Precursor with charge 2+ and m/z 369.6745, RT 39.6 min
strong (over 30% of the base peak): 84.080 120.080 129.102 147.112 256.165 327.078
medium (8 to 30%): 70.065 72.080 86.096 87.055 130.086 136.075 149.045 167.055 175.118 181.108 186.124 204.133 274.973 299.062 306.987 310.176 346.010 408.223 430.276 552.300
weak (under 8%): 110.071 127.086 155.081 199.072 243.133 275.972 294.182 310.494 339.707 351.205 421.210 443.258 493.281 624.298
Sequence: NSEGGFK
Posterior probability: 0.99
Mods: none | Calculated monoisotopic mass: 737.3344 Da | Explained intensity: 43% | Cleavages seen: 5 of 6 | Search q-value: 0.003 | Measured neutral mass: 737.334 Da
Labelled peaks:
  129.102 y1-H2O
  120.080 immonium F
  84.080 immonium K-NH3
  147.112 y1
  130.086 y1-NH3
  408.223 y4
  87.055 a1
  294.182 y2
  624.298 y6
  351.205 y3

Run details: Recorded for this sample: organism: Saccharomyces cerevisiae. Proteins were cut into peptides with trypsin. Fragmentation was done with HCD.